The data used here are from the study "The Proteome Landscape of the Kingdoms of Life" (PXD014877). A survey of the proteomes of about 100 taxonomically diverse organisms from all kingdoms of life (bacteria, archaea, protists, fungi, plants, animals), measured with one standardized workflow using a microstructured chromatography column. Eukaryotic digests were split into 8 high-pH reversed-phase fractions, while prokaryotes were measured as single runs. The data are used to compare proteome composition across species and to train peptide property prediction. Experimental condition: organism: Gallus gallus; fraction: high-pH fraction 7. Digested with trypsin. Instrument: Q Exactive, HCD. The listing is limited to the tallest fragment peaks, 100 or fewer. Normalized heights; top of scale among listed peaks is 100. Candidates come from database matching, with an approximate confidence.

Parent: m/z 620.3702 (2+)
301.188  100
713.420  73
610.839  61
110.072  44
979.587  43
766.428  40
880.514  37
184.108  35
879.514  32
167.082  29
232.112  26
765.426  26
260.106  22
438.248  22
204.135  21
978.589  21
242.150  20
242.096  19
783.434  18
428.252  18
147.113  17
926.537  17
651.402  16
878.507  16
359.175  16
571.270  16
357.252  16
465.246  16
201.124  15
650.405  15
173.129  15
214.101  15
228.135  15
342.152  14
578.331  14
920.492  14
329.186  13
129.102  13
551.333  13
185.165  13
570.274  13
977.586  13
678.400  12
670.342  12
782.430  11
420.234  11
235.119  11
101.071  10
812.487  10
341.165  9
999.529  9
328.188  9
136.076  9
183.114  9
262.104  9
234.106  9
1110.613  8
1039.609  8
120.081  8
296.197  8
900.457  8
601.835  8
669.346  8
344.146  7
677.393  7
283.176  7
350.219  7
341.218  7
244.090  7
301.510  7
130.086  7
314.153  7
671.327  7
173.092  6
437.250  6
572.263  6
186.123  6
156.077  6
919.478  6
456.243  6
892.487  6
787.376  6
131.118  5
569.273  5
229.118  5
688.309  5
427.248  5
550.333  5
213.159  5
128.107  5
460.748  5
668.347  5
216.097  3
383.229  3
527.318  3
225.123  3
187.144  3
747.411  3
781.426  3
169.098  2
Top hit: VTLNVPASTPLK
Reliability: 0.99
Modifications: none
Explained intensity: 19%
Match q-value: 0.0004
Measured neutral mass: 1238.726 Da
Order taken from the database: V1-T2, P6-S8, P10-L11
Labelled peaks:
- y7, 713.420
- b8-NH3, 765.426
- b4, 428.252
- y1, 147.113
- y9, 926.537
- y3, 357.252
- b2, 201.124
- a2, 173.129
- y1-H2O, 129.102
- b8, 782.430
- y8, 812.487
- b2-H2O, 183.114
- y10, 1039.609
- b3-H2O, 296.197
- b7-H2O, 677.393
- y1-NH3, 130.086
- b5, 527.318